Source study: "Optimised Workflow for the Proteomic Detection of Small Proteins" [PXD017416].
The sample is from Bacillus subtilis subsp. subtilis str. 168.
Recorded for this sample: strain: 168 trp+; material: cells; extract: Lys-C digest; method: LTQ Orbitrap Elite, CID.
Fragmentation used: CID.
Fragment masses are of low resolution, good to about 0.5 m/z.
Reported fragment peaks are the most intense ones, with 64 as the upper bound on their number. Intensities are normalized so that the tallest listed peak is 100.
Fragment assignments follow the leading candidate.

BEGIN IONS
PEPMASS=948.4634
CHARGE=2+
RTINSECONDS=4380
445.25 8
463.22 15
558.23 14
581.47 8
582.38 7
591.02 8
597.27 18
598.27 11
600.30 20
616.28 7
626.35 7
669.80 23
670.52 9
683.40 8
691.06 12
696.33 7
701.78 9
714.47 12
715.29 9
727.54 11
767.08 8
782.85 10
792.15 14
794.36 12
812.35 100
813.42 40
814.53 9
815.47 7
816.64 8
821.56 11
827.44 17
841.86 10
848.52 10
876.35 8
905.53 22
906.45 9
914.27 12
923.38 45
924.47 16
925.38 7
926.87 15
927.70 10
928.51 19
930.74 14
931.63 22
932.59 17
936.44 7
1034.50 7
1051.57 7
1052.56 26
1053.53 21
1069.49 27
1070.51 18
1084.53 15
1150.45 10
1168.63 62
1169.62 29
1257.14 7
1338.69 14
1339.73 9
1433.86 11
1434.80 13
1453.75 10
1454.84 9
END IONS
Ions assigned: 445.25 [y4-H2O], 463.22 [y4], 558.23 [b5], 597.27 [b6-H2O], 600.30 [y5], 669.80 [y12²⁺], 715.29 [y6], 727.54 [y13²⁺], 792.15 [y14²⁺], 794.36 [y7-H2O], 812.35 [y7], 813.42 [y7+i], 827.44 [b8], 848.52 [y15²⁺], 923.38 [y8-H2O], 924.47 [y8-H2O+i], 1051.57 [y9-H2O], 1069.49 [y9], 1070.51 [y9+i], 1084.53 [b10], 1168.63 [y10], 1169.62 [y10+i], 1338.69 [y12], 1339.73 [y12+i], 1453.75 [y13], 1454.84 [y13+i]
Likeliest peptide: ISLEDGIVQEPDHGC(+57.02)VK
Probability: 99%
Molecular formula: C80H130N22O29S; Monoisotopic mass: 1894.9095 Da; Share of listed intensity explained: 57%; Protein match: Assimilatory nitrite reductase [NAD(P)H] small subunit (nasE, P42436); Protein positions: 75-91; Species: Bacillus subtilis; Observed mass: 1894.912 Da